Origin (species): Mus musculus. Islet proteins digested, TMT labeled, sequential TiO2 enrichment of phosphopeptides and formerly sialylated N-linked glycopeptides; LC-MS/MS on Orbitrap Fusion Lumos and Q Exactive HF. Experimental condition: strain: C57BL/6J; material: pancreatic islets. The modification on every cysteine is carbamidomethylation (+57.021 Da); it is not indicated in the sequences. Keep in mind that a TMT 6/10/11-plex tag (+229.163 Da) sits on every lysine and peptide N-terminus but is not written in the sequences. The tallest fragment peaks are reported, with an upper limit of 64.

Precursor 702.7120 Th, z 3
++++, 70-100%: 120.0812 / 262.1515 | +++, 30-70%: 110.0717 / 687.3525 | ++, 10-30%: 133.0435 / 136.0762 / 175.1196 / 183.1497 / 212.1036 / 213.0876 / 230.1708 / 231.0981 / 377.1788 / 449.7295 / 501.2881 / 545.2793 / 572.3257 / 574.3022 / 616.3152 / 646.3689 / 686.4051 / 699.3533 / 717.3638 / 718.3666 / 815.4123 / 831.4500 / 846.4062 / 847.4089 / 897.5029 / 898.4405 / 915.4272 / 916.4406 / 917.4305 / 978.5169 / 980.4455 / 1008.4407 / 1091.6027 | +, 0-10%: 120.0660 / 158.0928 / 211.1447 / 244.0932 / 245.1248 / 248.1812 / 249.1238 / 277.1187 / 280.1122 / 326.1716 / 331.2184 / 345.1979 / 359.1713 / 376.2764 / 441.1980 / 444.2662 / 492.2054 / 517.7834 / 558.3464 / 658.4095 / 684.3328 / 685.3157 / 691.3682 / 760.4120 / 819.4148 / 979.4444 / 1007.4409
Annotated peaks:
y(1)	175.12
y(5)	646.37
y(6)	760.41
y(7)	831.45
y(8)	978.52
y(9)	1091.60
b(1)	345.20
b(2)	444.27
b(3)	501.29
b(4)	572.33
b(5)	687.35
b(6)	815.41
y(1)-NH3	158.09
b(7)-H2O	898.44
internal GAN(deam)	244.09
internal PNF	359.17
immonium F	120.08
cleaved tag	230.17
Putative peptide: DVGAN(deam)QTVLFANPNFLR
Certainty: 0.95
Calculated mass: 2105.1108 Da
Backbone bonds with an ion: 12 of 16
Protein match: Alpha-N-acetylneuraminide alpha-2,8-sialyltransferase (St8sia1, Q64687)
Protein positions: 240-256
Species: Mus musculus